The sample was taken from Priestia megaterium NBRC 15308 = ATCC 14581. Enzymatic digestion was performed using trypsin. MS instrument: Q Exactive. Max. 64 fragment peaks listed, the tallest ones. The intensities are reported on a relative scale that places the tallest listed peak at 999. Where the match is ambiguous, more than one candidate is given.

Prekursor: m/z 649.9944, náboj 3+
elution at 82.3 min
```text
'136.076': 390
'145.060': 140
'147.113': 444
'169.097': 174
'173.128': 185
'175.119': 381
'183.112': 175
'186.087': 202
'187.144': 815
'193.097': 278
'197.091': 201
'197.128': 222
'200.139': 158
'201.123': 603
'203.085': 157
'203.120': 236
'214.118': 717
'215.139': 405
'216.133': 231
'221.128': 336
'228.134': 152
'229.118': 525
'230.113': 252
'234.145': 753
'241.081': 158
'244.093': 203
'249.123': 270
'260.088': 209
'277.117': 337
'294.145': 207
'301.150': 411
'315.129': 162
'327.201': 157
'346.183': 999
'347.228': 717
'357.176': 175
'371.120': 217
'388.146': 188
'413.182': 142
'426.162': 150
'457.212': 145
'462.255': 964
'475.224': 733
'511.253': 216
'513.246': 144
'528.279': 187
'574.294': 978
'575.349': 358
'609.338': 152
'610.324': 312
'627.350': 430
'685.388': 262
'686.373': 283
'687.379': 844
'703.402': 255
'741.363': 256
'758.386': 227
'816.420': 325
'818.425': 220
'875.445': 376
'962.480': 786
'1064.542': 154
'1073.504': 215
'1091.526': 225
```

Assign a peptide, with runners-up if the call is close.
VNLTQAMVESGDQIDLSK
P(correct): 99%

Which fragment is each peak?
y1 (147.113), b2-NH3 (197.091), b2 (214.118), y2-H2O (216.133), y2 (234.145), int. SGD (260.088), int. TQA (301.150), b3 (327.201), y3 (347.228), int. DQI (357.176), int. SGDQ (388.146), y4 (462.255), b6-H2O (609.338), b6-NH3 (610.324), b6 (627.350), y6-H2O (685.388), y6-NH3 (686.373), y6 (703.402), b7-NH3 (741.363), b7 (758.386), y7 (818.425), y8 (875.445), y9 (962.480), y10-H2O (1073.504), y10 (1091.526)
Further peaks fit a co-eluting peptide: TLEEGQEVTFEIVEGNR (3+, m/z 650.66): y1 (175.119), b2 (215.139), y3 (346.183), y4 (475.224), y5 (574.294), y6 (687.379), y7 (816.420), y9 (1064.542)